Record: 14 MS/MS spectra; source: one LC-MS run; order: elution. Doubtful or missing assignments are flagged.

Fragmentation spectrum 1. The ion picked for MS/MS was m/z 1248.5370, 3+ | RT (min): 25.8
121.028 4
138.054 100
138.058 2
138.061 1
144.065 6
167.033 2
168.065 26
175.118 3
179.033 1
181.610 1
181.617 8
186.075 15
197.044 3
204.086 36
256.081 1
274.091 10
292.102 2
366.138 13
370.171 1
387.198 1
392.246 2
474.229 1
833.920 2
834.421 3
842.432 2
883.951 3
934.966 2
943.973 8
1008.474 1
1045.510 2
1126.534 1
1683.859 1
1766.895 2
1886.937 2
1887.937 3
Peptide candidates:
#1 (tmtpro)-SVNASNYGLSPDR plus an N-glycan near 2060 Da; its composition is open, 0.90
Peak annotations: y1 = 175.118; y3 = 387.198; y4 = 474.229; y9 = 1008.474; b1 = 392.246; y3-17 = 370.171; ox HexNAc fragment = 138.054; ox HexNAc fragment = 144.065; ox HexNAc-2H2O = 168.065; ox HexNAc-H2O = 186.075; ox HexNAc = 204.086; ox NeuAc-H2O = 274.091; ox NeuAc = 292.102; ox HexHexNAc = 366.138; Y0^2+ = 842.432; Y1^2+ = 943.973; Y2^2+ = 1045.510; Y3^2+ = 1126.534; Y0 = 1683.859; Y1 = 1886.937; Y1 iso1 = 1887.937

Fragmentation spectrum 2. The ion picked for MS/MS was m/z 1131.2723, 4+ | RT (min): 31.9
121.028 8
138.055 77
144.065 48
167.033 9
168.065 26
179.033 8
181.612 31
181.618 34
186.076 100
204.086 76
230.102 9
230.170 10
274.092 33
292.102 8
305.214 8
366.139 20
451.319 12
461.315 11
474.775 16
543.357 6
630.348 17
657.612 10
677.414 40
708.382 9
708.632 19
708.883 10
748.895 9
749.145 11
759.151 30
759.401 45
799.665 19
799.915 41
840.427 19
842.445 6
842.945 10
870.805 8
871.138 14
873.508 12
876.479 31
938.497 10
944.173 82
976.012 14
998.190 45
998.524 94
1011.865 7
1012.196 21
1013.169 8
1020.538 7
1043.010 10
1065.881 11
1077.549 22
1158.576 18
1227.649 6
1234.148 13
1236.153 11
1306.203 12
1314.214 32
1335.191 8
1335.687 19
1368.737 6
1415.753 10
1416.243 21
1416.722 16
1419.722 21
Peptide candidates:
#1 (tmtpro)-RVPSEAPPTEVPDRDPEK(tmtpro) plus O-linked sugar of composition HexNAc2Hex2NeuAc4 (+1894.646 Da), site not determined, 0.90
Peak annotations: y1 = 451.319; y3 = 677.414; y5^2+ = 474.775; y8^2+ = 630.348; y12^2+ = 842.445; b1 = 461.315; b5 = 873.508; b10 = 1368.737; b15^2+ = 976.012; b2-17 = 543.357; ox HexNAc fragment = 138.055; ox HexNAc fragment = 144.065; ox HexNAc-2H2O = 168.065; ox HexNAc-H2O = 186.076; ox HexNAc = 204.086; ox NeuAc-H2O = 274.092; ox NeuAc = 292.102; ox HexHexNAc = 366.139; Y0^4+ = 657.612; Y1^4+ = 708.382; Y0^3+ = 876.479; Y1^3+ = 944.173; Y0^2+ = 1314.214; Y1^2+ = 1415.753; intact tag = 305.214; Y1^4+ iso1 = 708.632; Y1^4+ iso2 = 708.883; y12^2+ iso1 = 842.945; Y1^2+ iso1 = 1416.243

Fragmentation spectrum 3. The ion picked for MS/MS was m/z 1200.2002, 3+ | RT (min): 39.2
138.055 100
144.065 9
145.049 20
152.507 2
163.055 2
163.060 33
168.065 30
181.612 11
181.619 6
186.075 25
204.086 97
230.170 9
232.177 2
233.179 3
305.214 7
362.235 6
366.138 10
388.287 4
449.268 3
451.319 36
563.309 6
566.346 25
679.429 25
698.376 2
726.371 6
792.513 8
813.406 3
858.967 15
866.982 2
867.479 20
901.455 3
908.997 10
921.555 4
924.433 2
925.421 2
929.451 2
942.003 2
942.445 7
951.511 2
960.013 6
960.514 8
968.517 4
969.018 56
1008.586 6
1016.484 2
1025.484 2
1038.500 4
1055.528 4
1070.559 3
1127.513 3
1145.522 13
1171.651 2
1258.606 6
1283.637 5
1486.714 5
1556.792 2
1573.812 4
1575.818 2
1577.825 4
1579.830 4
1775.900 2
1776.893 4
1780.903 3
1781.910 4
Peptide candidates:
#1 (tmtpro)-GSN(HexNAc2Hex9)YSEILDK(tmtpro), 0.90
Peak annotations: y1 = 451.319; y2 = 566.346; y3 = 679.429; y4 = 792.513; y5 = 921.555; y6 = 1008.586; y7 = 1171.651; b1 = 362.235; b2 = 449.268; b3 = 563.309; b4 = 726.371; b5 = 813.406; b6 = 942.445; b7 = 1055.528; b9 = 1283.637; b6-18 = 924.433; b6-17 = 925.421; b7-17 = 1038.500; a4 = 698.376; ox HexNAc fragment = 138.055; ox HexNAc fragment = 144.065; ox HexNAc-2H2O = 168.065; ox HexNAc-H2O = 186.075; ox HexNAc = 204.086; ox HexHexNAc = 366.138; Y0^2+ = 867.479; Y1^2+ = 969.018; Y2^2+ = 1070.559; intact tag = 305.214

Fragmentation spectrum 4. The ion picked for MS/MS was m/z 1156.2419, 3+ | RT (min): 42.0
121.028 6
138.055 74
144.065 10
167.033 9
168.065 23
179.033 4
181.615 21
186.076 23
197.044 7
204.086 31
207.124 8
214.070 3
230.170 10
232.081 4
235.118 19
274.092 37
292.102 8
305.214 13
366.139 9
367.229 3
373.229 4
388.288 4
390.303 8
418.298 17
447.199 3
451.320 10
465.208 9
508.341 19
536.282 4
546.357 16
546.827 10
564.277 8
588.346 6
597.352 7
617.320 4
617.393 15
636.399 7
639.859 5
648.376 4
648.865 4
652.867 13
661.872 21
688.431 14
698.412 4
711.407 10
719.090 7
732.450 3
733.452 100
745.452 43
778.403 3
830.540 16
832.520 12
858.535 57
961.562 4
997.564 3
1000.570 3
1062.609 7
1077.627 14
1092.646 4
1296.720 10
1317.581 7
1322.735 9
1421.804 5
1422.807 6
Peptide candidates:
#1 (tmtpro)-LQAAGLPHT(O-HexNAc2Hex2NeuAc2)EVPQGK(tmtpro), 0.90
Peak annotations: y1 = 451.320; y2 = 508.341; y3 = 636.399; y4 = 733.452; y4^2+ = 367.229; y5 = 832.520; y6 = 961.562; y7 = 1062.609; y9 = 1296.720; y9^2+ = 648.865; b1 = 418.298; b2 = 546.357; b3 = 617.393; b4 = 688.431; b5 = 745.452; b6 = 858.535; b8 = 1092.646; b8^2+ = 546.827; b9^2+ = 597.352; b10 = 1322.735; b10^2+ = 661.872; b11 = 1421.804; b11^2+ = 711.407; y9-18^2+ = 639.859; b9-18^2+ = 588.346; b10-18^2+ = 652.867; a1 = 390.303; a6 = 830.540; ox HexNAc fragment = 138.055; ox HexNAc fragment = 144.065; ox HexNAc-2H2O = 168.065; ox HexNAc-H2O = 186.076; ox HexNAc = 204.086; ox NeuAc-H2O = 274.092; ox NeuAc = 292.102; ox HexHexNAc = 366.139; Y0^2+ = 1077.627; internal PH-28 = 207.124; internal PH = 235.118; internal PHTE = 465.208; internal PHTEV = 564.277; intact tag = 305.214; b11 iso1 = 1422.807

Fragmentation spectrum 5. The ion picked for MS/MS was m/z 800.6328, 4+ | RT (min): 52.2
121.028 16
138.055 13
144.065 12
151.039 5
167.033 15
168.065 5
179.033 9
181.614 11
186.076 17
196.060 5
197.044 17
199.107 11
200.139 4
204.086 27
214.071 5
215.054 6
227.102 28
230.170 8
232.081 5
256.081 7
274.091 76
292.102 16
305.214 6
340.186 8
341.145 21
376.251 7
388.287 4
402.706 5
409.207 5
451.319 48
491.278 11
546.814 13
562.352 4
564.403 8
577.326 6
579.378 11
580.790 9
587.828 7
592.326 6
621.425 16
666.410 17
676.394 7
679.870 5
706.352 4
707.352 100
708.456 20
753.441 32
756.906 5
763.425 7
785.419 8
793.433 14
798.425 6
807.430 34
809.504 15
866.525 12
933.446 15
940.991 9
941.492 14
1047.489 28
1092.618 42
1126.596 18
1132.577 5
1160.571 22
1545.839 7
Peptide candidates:
#1 (tmtpro)-ADTDPENLPEISSQK(tmtpro), carrying O-linked sugar of composition HexNAc1Hex1NeuAc2 (+947.323 Da) at an undetermined site, 0.90
Peak annotations: y1 = 451.319; y2 = 579.378; y3 = 666.410; y4 = 753.441; y5 = 866.525; y7 = 1092.618; y7^2+ = 546.814; y11 = 1545.839; b1 = 376.251; b2 = 491.278; b3 = 592.326; b4 = 707.352; b6 = 933.446; b7 = 1047.489; b8 = 1160.571; y2-17 = 562.352; a8 = 1132.577; ox HexNAc fragment = 138.055; ox HexNAc fragment = 144.065; ox HexNAc-2H2O = 168.065; ox HexNAc-H2O = 186.076; ox HexNAc = 204.086; ox NeuAc-H2O = 274.091; ox NeuAc = 292.102; Y0^2+ = 1126.596; internal PE-28 = 199.107; internal PE = 227.102; internal LPE = 340.186; internal PEN = 341.145; intact tag = 305.214

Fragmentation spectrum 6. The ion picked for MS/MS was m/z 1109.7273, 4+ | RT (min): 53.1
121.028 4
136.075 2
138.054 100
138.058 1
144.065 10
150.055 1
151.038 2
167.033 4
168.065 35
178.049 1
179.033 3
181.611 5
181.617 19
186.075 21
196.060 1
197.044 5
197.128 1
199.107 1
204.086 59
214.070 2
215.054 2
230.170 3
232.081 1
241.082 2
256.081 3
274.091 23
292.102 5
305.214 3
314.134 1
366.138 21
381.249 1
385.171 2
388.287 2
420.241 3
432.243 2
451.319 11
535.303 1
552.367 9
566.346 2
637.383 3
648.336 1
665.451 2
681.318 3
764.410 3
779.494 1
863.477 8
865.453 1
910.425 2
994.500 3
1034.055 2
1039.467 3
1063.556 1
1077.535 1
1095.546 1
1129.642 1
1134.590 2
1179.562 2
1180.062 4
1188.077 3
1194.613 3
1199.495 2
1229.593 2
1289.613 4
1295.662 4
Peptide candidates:
#1 (tmtpro)-DTC(cam)TQEC(cam)SYFNITK(tmtpro) carrying about 2061 Da of N-glycan of unsettled composition, 0.90
Peak annotations: y1 = 451.319; y2 = 552.367; y3 = 665.451; y4 = 779.494; b1 = 420.241; b3 = 681.318; b5 = 910.425; b6 = 1039.467; b7 = 1199.495; y4-18^2+ = 381.249; ox HexNAc fragment = 138.054; ox HexNAc fragment = 144.065; ox HexNAc-2H2O = 168.065; ox HexNAc-H2O = 186.075; ox HexNAc = 204.086; ox HexHexNAc = 366.138; Y0^2+ = 1188.077; Y1^2+ = 1289.613; Y immonium = 136.075; intact tag = 305.214

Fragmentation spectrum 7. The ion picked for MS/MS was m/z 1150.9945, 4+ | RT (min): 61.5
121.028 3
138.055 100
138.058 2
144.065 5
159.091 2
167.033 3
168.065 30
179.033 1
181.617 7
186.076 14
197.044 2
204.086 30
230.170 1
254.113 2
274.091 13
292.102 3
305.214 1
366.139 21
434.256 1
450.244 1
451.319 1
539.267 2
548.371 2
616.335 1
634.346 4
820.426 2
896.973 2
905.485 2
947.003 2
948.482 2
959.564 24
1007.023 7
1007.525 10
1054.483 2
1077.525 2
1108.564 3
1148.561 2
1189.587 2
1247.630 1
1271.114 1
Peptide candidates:
#1 (tmtpro)-ENTSDPSLVIAFGR with an N-glycan of about 2791 Da, composition not settled, 0.90
Peak annotations: y4 = 450.244; y9 = 959.564; b1 = 434.256; b8 = 1148.561; b9 = 1247.630; ox HexNAc fragment = 138.055; ox HexNAc fragment = 144.065; ox HexNAc-2H2O = 168.065; ox HexNAc-H2O = 186.076; ox HexNAc = 204.086; ox HexHexNAc = 366.139; Y0^2+ = 905.485; Y1^2+ = 1007.023; Y2^2+ = 1108.564; Y3^2+ = 1189.587; intact tag = 305.214; Y1^2+ iso1 = 1007.525

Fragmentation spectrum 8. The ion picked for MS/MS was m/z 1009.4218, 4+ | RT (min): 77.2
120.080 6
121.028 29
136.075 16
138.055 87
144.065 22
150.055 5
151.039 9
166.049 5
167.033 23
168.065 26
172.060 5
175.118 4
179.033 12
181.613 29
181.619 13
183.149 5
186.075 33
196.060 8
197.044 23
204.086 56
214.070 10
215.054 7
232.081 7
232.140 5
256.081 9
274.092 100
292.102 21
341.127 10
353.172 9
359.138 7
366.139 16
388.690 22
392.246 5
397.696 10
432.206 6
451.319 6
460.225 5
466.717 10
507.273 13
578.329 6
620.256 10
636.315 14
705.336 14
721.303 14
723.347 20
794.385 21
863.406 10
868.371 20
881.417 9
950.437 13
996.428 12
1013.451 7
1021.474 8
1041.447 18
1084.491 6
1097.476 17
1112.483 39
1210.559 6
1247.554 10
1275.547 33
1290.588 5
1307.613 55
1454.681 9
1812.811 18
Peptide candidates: unidentified

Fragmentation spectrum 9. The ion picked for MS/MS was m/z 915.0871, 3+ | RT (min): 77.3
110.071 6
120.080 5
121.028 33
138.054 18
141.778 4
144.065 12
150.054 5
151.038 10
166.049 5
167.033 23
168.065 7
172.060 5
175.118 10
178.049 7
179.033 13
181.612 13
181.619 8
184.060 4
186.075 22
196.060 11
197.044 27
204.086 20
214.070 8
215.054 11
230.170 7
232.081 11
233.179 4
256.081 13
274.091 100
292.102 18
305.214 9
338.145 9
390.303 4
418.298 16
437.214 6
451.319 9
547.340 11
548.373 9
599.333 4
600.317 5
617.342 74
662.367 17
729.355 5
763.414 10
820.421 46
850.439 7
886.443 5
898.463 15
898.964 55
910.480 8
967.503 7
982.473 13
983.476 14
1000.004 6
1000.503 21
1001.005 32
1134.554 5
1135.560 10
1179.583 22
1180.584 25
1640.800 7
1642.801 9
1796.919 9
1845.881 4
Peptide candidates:
#1 (tmtpro)-LEDTFGPDPTMIR, carrying O-linked sugar of composition HexNAc1Hex1NeuAc2 (+947.323 Da) at an undetermined site, 0.90
Peak annotations: y1 = 175.118; y5 = 617.342; y8 = 886.443; y10 = 1134.554; b1 = 418.298; b2 = 547.340; b3 = 662.367; b4 = 763.414; b5 = 910.480; b6 = 967.503; b8 = 1179.583; y5-18 = 599.333; y5-17 = 600.317; a1 = 390.303; ox HexNAc fragment = 138.054; ox HexNAc fragment = 144.065; ox HexNAc-2H2O = 168.065; ox HexNAc-H2O = 186.075; ox HexNAc = 204.086; ox NeuAc-H2O = 274.091; ox NeuAc = 292.102; Y0^2+ = 898.463; Y1^2+ = 1000.004; F immonium = 120.080; intact tag = 305.214; b8 iso1 = 1180.584

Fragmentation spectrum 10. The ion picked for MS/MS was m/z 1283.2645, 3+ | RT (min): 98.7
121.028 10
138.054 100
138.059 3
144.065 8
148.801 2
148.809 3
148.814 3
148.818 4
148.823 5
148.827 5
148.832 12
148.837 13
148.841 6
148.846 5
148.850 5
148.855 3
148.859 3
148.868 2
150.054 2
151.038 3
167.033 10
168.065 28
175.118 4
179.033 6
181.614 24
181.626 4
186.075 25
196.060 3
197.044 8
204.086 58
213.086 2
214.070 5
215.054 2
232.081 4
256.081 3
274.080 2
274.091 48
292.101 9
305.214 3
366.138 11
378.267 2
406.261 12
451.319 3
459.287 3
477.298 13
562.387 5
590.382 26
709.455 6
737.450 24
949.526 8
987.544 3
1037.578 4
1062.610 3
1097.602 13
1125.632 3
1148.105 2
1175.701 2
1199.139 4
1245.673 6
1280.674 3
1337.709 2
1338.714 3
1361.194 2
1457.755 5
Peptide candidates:
#1 (tmtpro)-TALFPDLLAQGNASLR carrying about 1857 Da of N-glycan of unsettled composition, 0.90
Peak annotations: y1 = 175.118; b1 = 406.261; b2 = 477.298; b3 = 590.382; b4 = 737.450; b6 = 949.526; b7 = 1062.610; b8 = 1175.701; b2-18 = 459.287; a1 = 378.267; a3 = 562.387; a4 = 709.455; ox HexNAc fragment = 138.054; ox HexNAc fragment = 144.065; ox HexNAc-2H2O = 168.065; ox HexNAc-H2O = 186.075; ox HexNAc = 204.086; ox NeuAc-H2O = 274.091; ox NeuAc = 292.101; ox HexHexNAc = 366.138; Y1^2+ = 1097.602; Y2^2+ = 1199.139; Y4^2+ = 1361.194; internal PD = 213.086; intact tag = 305.214

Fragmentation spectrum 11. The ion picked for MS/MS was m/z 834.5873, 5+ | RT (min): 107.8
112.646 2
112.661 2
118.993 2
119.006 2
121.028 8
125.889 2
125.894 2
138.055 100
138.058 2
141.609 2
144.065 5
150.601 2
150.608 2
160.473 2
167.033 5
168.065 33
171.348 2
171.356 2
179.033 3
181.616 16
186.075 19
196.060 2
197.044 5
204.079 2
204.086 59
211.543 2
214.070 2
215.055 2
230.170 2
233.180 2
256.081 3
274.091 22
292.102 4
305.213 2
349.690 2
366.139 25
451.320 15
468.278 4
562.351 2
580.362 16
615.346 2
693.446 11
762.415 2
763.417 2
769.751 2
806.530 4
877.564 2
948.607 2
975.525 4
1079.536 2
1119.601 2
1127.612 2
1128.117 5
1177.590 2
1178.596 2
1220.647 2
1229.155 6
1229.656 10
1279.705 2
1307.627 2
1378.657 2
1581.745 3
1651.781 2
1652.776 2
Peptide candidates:
#1 (tmtpro)-YFFN(HexNAc4Hex5NeuAc1)VSDEAALLEK(tmtpro) as its M+1 isotope, 0.90
Peak annotations: y1 = 451.320; y2 = 580.362; y3 = 693.446; y4 = 806.530; y5 = 877.564; y6 = 948.607; y9 = 1279.705; b1 = 468.278; b2 = 615.346; b3 = 762.415; b5 = 975.525; b7 = 1177.590; y2-18 = 562.351; ox HexNAc fragment = 138.055; ox HexNAc fragment = 144.065; ox HexNAc-2H2O = 168.065; ox HexNAc-H2O = 186.075; ox HexNAc = 204.086; ox NeuAc-H2O = 274.091; ox NeuAc = 292.102; ox HexHexNAc = 366.139; Y0^2+ = 1127.612; Y1^2+ = 1229.155; intact tag = 305.213; b3 iso1 = 763.417; Y0^2+ iso1 = 1128.117; b7 iso1 = 1178.596; Y1^2+ iso1 = 1229.656

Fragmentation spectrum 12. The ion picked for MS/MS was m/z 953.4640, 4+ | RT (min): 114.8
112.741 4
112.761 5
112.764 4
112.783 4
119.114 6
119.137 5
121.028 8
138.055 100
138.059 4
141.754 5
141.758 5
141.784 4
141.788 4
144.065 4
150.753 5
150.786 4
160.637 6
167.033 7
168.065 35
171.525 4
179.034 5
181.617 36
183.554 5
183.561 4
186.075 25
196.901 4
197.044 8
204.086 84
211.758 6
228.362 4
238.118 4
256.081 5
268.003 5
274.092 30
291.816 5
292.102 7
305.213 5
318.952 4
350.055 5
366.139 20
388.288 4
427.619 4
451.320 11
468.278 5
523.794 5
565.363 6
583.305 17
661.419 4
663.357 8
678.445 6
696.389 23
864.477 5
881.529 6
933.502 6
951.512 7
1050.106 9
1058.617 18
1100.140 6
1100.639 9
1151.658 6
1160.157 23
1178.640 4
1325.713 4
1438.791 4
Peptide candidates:
#1 (tmtpro)-YDLPASINFILNK(tmtpro) plus an N-glycan near 1695 Da; its composition is open, 0.90
Peak annotations: y1 = 451.320; y2 = 565.363; y3 = 678.445; b1 = 468.278; b2 = 583.305; b3 = 696.389; b5 = 864.477; b6 = 951.512; b8 = 1178.640; b9 = 1325.713; b10 = 1438.791; y3-17 = 661.419; b6-18 = 933.502; ox HexNAc fragment = 138.055; ox HexNAc fragment = 144.065; ox HexNAc-2H2O = 168.065; ox HexNAc-H2O = 186.075; ox HexNAc = 204.086; ox NeuAc-H2O = 274.092; ox NeuAc = 292.102; ox HexHexNAc = 366.139; Y0^2+ = 1058.617; Y1^2+ = 1160.157; intact tag = 305.213

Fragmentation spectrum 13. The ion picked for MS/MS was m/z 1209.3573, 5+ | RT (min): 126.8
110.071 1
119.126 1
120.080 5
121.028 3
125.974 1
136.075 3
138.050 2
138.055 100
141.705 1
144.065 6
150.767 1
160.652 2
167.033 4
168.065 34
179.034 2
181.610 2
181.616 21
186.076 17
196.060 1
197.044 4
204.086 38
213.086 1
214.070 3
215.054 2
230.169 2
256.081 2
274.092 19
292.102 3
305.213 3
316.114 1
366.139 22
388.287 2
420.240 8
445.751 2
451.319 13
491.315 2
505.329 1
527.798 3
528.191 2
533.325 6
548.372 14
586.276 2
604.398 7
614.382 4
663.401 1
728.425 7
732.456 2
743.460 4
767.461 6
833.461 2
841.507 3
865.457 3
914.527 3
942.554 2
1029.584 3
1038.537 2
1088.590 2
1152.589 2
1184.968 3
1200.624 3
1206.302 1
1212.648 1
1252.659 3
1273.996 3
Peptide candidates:
#1 (tmtpro)-DLPIM(ox)FDVLIHDPSHFLNYSTINYK(tmtpro) carrying about 2426 Da of N-glycan of unsettled composition, 0.90
Peak annotations: y1 = 451.319; y2 = 614.382; y3 = 728.425; y4 = 841.507; y5 = 942.554; y6 = 1029.584; b1 = 420.240; b2 = 533.325; b4 = 743.460; b7 = 1152.589; b12^2+ = 865.457; b7-64 = 1088.590; a2 = 505.329; ox HexNAc fragment = 138.055; ox HexNAc fragment = 144.065; ox HexNAc-2H2O = 168.065; ox HexNAc-H2O = 186.076; ox HexNAc = 204.086; ox HexHexNAc = 366.139; ox Hex2HexNAc = 528.191; Y0^3+ = 1206.302; Y1^3+ = 1273.996; internal DP = 213.086; H immonium = 110.071; F immonium = 120.080; Y immonium = 136.075; intact tag = 305.213

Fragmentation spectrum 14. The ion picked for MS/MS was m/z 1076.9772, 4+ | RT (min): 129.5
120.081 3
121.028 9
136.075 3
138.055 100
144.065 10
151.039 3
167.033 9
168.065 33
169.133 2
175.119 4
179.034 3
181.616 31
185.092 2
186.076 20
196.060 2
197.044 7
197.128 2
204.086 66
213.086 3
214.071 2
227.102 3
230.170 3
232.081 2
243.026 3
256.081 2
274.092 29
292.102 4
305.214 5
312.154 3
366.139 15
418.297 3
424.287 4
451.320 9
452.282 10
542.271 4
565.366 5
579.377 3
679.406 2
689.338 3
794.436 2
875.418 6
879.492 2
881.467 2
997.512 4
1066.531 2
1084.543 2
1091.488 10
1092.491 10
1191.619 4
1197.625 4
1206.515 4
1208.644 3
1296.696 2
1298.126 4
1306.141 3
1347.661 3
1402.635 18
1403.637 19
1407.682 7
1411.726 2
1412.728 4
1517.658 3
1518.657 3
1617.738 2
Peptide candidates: unidentified

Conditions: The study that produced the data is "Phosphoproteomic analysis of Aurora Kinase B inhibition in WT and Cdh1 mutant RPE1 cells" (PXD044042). Sample origin: Homo sapiens. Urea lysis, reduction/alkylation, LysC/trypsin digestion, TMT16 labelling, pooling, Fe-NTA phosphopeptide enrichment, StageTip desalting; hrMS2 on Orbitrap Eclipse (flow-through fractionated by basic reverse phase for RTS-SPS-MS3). Recorded for this sample: strain: RPE1; material: cells; tmt mix: wild type and Cdh1 mutant, barasertib and untreated. Digest: trypsin. Instrument = Orbitrap Eclipse; fragmentation = HCD.